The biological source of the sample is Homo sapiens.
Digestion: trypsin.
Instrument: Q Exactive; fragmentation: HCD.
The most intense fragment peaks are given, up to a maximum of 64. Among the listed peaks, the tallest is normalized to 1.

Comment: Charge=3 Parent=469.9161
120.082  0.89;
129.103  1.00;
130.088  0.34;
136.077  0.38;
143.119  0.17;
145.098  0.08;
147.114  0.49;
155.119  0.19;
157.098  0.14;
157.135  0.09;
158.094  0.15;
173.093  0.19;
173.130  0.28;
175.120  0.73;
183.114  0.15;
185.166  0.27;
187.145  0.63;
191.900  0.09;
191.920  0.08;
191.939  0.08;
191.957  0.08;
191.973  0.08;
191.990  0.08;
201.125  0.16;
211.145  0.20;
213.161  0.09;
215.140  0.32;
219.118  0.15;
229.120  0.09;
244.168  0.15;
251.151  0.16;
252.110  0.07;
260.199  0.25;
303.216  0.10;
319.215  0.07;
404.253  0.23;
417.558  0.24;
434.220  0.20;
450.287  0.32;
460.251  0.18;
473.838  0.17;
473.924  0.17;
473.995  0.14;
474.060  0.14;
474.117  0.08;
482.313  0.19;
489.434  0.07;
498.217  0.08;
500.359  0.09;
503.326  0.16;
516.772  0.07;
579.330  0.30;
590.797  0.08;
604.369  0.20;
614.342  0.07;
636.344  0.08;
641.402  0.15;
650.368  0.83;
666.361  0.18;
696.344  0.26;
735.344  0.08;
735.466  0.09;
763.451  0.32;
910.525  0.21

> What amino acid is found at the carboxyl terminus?
R = arginine.

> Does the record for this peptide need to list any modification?
Yes. Modification list: oxidation on M1.

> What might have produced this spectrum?
- M[Oxidation]VNHFIAEFKR - 0.98

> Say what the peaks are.
y(1): 175.120
y(2): 303.216
y(3): 450.287
y(4): 579.330
y(5): 650.368
y(6): 763.451
y(7): 910.525
b(4): 498.217
y(1)-17: 158.094
b(2)-64: 183.114
b(4)-64: 434.220
a(2): 219.118
immonium F: 120.082

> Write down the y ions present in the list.
y1, y2, y3, y4, y5, y6 and y7.

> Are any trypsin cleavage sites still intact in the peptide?
1, namely after K10.